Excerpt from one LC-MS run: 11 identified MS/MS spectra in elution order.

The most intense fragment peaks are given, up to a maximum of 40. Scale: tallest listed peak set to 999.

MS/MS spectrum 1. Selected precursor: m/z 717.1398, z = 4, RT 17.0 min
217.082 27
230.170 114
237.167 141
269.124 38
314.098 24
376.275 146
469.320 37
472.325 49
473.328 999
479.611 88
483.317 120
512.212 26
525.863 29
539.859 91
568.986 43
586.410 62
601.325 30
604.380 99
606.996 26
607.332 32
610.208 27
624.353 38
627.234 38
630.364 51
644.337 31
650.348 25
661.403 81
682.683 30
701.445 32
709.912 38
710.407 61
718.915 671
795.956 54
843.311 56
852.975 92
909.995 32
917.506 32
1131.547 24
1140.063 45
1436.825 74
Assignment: [+229.1629]-IK[+229.1629]QHLENDPGNNEDTDIPK[+229.1629] as its M+1 isotope (0.99)
Cleavages seen: 13 of 18
Labelled peaks:
217.082 internal DT
230.170 intact tag
237.167 y2++
269.124 internal PGN
376.275 y1
473.328 y2
479.611 b8+++
483.317 b4++
512.212 internal PGNNE
539.859 b5++
568.986 b11+++
586.410 y3
604.380 b6++
606.996 b12+++
607.332 b12+++ isotope
627.234 internal PGNNED
661.403 b7++
701.445 y4
709.912 b8-H2O++
710.407 b8-NH3++
718.915 b8++
795.956 b10++
852.975 b11++
909.995 b12++
917.506 y6
1131.547 b16-NH3++
1140.063 b16++
1436.825 b8

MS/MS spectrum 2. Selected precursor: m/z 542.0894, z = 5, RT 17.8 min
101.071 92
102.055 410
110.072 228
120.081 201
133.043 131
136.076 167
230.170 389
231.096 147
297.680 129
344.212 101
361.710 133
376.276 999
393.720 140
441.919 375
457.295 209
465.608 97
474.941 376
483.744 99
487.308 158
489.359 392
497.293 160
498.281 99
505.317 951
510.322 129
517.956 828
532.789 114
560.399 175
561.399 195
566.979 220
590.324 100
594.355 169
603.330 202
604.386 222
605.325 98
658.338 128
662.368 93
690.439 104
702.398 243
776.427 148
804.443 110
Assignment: [+229.1629]-NIHQEDK[+229.1629]VEFC[+57.0215]NEVEK[+229.1629] as its M+1 isotope (0.99)
Cleavages seen: 13 of 15
Labelled peaks:
101.071 Imm-Q
102.055 Imm-E
110.072 Imm-H
120.081 Imm-F
133.043 Imm-C(cam)
230.170 intact tag
297.680 b3++
344.212 b1
361.710 b4++
376.276 y1
441.919 b7+++
457.295 b2
474.941 b8+++
483.744 b6++
487.308 y2-H2O
505.317 y2
517.956 b9+++
566.979 b10+++
594.355 b3
604.386 y3
658.338 b12+++
662.368 b7++
776.427 b9++

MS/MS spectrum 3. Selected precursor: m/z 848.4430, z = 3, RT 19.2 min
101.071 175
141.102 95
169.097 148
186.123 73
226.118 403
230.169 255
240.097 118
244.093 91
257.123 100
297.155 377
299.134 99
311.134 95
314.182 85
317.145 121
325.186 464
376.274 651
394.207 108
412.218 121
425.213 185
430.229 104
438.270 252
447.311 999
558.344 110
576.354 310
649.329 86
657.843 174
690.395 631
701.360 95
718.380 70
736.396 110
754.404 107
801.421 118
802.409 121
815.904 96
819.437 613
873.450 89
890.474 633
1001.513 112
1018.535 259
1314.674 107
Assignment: LGSTAPQVLSTSSPAQQAENEAK[+229.1629] (0.99)
Cleavages seen: 11 of 22
Labelled peaks:
101.071 Imm-Q
141.102 internal AP-CO
169.097 internal AP
226.118 internal PQ
230.169 intact tag
244.093 internal EN
257.123 internal QQ
297.155 internal APQ
317.145 internal GSTA
325.186 internal PQV
376.274 y1
412.218 b5-H2O
425.213 internal PAQQ
430.229 b5
438.270 internal PQVL
447.311 y2
558.344 y3-H2O
576.354 y3
649.329 y10-NH3++
657.843 y10++
690.395 y4
701.360 y11++
736.396 b8-H2O
754.404 b8
801.421 y5-H2O
802.409 y5-NH3
819.437 y5
873.450 y6-NH3
890.474 y6
1001.513 y7-NH3
1018.535 y7
1314.674 y10

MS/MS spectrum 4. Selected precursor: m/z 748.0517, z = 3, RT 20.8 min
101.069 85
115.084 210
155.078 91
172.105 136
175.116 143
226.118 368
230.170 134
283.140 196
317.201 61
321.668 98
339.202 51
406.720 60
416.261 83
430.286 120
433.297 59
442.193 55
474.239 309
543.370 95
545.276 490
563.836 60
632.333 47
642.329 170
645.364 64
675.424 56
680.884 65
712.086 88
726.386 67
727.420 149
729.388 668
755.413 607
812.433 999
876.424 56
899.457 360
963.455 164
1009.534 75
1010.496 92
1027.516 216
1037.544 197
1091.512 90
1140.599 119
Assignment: [+229.1629]-EDAPLGPQLQSM[+15.9949]PSEQIR as its M+1 isotope (0.99)
Cleavages seen: 12 of 17
Labelled peaks:
226.118 internal PQ
230.170 intact tag
283.140 internal GPQ
339.202 internal PQL
416.261 y3
442.193 internal PSEQ
474.239 b2
545.276 b3
632.333 y5
642.329 b4
726.386 precursor-CH4SO+++
727.420 a5
729.388 y6
755.413 b5
812.433 b6
876.424 y7
899.457 y8-CH4SO
963.455 y8
1027.516 y9-CH4SO
1037.544 b8
1091.512 y9
1140.599 y10-CH4SO

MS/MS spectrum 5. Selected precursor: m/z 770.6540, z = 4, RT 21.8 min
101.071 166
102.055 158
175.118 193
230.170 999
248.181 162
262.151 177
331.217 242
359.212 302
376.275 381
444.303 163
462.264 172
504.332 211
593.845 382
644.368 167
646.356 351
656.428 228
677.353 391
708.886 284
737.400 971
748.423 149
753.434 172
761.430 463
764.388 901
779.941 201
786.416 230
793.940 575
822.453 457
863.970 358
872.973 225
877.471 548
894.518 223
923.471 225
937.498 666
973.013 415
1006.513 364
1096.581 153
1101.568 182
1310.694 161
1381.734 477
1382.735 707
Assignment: [+229.1629]-LQNK[+229.1629]EDTEGLGTEAQELSSQTVSR as its M+1 isotope (0.99)
Cleavages seen: 16 of 23
Labelled peaks:
101.071 Imm-Q
102.055 Imm-E
175.118 y1
230.170 intact tag
262.151 y2
462.264 y4
593.845 b6++
644.368 b7++
677.353 y6
708.886 b8++
737.400 b9++
764.388 y7
793.940 b10++
822.453 b11++
863.970 b12-H2O++
872.973 b12++
877.471 y8
937.498 b13++
973.013 b14++
1006.513 y9
1101.568 b16++

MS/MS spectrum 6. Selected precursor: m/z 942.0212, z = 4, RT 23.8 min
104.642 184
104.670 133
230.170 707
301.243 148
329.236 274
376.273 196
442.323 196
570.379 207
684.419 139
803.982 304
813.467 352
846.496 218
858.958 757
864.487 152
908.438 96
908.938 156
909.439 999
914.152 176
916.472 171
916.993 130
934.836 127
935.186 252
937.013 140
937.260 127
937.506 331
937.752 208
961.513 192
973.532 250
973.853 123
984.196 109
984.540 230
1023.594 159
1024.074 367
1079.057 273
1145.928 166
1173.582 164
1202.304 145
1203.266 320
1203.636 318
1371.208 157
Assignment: [+229.1629]-VLQNEPLPEK[+229.1629]PEVN[+0.9840]GK[+229.1629]EPDDENLNK[+229.1629] as its M+2 isotope (0.90)
Cleavages seen: 13 of 24
Labelled peaks:
230.170 intact tag
301.243 a1
329.236 b1
376.273 y1
442.323 b2
570.379 b3
684.419 b4
803.982 b10++
813.467 b5
846.496 y5
858.958 y11++
914.152 y18+++
916.472 y12++
934.836 b19+++
937.013 precursor-H2O++++
937.260 precursor-NH3++++
937.506 precursor-NH3++++ isotope
937.752 precursor-NH3++++ 2nd isotope
961.513 y6
984.196 y20+++
1023.594 b7
1024.074 b14++
1079.057 y15++
1173.582 y8

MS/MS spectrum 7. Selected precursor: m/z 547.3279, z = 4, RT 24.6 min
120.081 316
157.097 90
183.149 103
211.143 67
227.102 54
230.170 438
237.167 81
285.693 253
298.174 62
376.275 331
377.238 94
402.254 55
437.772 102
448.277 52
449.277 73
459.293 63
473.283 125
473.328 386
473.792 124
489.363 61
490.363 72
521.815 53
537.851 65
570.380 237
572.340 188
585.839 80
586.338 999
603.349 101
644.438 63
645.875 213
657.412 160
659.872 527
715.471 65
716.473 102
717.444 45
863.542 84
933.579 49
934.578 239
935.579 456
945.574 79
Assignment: [+229.1629]-SK[+229.1629]EAAPEFPLSPPK[+229.1629] as its M+1 isotope (0.99)
Cleavages seen: 10 of 13
Labelled peaks:
120.081 Imm-F
183.149 internal PL-CO
211.143 internal PL
227.102 internal PE
230.170 intact tag
237.167 y2++
285.693 y3++
298.174 internal PLS
376.275 y1
377.238 y5-NH3++
402.254 b3++
437.772 b4++
473.328 y2
521.815 b6++
570.380 y3
586.338 b7++
657.412 y4
659.872 b8++
945.574 b5

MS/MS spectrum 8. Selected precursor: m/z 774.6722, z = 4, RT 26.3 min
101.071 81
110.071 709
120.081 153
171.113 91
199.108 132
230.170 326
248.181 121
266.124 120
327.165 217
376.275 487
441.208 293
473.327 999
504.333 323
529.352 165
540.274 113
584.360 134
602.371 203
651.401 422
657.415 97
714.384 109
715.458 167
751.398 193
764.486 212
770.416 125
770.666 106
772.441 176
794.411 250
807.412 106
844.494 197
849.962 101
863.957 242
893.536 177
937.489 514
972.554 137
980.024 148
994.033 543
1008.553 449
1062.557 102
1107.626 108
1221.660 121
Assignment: [+229.1629]-SLVQN[+0.9840]NC[+57.0215]LSRPNIFLHQEIEPK[+229.1629] (0.95)
Cleavages seen: 13 of 21
Labelled peaks:
101.071 Imm-Q
110.071 Imm-H
120.081 Imm-F
230.170 intact tag
266.124 internal HQ
376.275 y1
473.327 y2
529.352 b3
584.360 y3-H2O
602.371 y3
657.415 b4
715.458 y4
751.398 b17+++
770.416 precursor-NH3++++
770.666 precursor-NH3++++ isotope
772.441 b5
794.411 b18+++
807.412 b12++
844.494 y5
863.957 b13++
937.489 b14++
972.554 y6
994.033 b15++
1062.557 b16++

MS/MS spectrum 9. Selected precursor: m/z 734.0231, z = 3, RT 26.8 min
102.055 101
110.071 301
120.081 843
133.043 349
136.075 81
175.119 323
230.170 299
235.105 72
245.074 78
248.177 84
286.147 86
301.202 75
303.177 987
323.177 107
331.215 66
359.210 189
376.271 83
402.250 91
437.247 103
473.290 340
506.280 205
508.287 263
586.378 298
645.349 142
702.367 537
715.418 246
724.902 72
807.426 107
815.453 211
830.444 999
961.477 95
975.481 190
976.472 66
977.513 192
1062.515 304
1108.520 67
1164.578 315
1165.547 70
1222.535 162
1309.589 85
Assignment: [+229.1629]-ATALEDFC[+57.0215]SC[+57.0215]LGHAYVR as its M+1 isotope (0.99)
Cleavages seen: 15 of 16
Labelled peaks:
102.055 Imm-E
110.071 Imm-H
120.081 Imm-F
133.043 Imm-C(cam)
136.075 Imm-Y
175.119 y1
230.170 intact tag
235.105 internal AY
245.074 internal ED
301.202 b1
323.177 y5++
402.250 b2
437.247 y3
473.290 b3
508.287 y4
586.378 b4
645.349 y5
702.367 y6
715.418 b5
815.453 y7
830.444 b6
975.481 y8
977.513 b7
1062.515 y9
1222.535 y10

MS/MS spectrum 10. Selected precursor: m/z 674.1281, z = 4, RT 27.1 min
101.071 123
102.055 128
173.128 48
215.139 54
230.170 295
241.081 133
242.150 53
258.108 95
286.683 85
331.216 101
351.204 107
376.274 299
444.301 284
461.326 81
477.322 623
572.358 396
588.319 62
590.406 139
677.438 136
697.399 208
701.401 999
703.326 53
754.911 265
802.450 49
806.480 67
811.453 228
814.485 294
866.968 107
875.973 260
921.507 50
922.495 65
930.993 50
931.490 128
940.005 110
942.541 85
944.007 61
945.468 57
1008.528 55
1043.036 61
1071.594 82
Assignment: [+229.1629]-TLQELQELDK[+229.1629]DDESLTK[+229.1629] as its M+1 isotope (0.99)
Cleavages seen: 15 of 16
Labelled peaks:
101.071 Imm-Q
102.055 Imm-E
215.139 internal LT
230.170 intact tag
242.150 internal LQ
258.108 internal QE
331.216 b1
376.274 y1
444.301 b2
477.322 y2
572.358 b3
588.319 internal DK[+229.1629]D
590.406 y3
677.438 y4
697.399 y8++
701.401 b4
754.911 y9++
802.450 y10-H2O++
806.480 y5
811.453 y10++
814.485 b5
866.968 y11-H2O++
875.973 y11++
921.507 y6
930.993 y12-H2O++
931.490 y12-NH3++
940.005 y12++
942.541 b6
944.007 b12++
1008.528 b13++
1043.036 b14-H2O++
1071.594 b7

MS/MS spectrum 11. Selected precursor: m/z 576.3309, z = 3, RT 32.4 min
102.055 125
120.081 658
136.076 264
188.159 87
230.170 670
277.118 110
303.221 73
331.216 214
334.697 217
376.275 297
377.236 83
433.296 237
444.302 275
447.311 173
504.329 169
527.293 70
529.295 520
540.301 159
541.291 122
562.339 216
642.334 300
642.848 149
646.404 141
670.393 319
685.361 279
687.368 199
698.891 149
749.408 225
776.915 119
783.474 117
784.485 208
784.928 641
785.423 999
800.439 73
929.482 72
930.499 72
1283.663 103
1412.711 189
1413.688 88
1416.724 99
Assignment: [+229.1629]-TLPEIFEAAAGK[+229.1629] with a sodium ion in place of a proton (+21.982 Da) (unlocalised) (0.90)
Labelled peaks:
102.055 Imm-E
120.081 Imm-F
230.170 intact tag
303.221 a1
331.216 b1
376.275 y1
433.296 y2
444.302 b2
504.329 y3
529.295 y8++
642.334 y10++
646.404 y5
670.393 b4
698.891 y11++
783.474 b5
1283.663 y10

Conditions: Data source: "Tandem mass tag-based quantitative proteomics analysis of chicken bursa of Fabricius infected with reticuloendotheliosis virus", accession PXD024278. Sampled organism(s): Gallus gallus. The study examines how reticuloendotheliosis virus infection changes the proteome of the chicken bursa of Fabricius over time. Uninfected control chickens were compared with chickens 7, 14, 21 and 28 days after intraperitoneal infection, three chickens per group, using TMT labelling with all groups pooled in each multiplexed set. Recorded for this sample: strain: specific-pathogen-free chicken; material: bursa of Fabricius; fraction: 5. Protease for the digest: trypsin. The fragmentation method was HCD, and the measurements were made on Q Exactive Plus.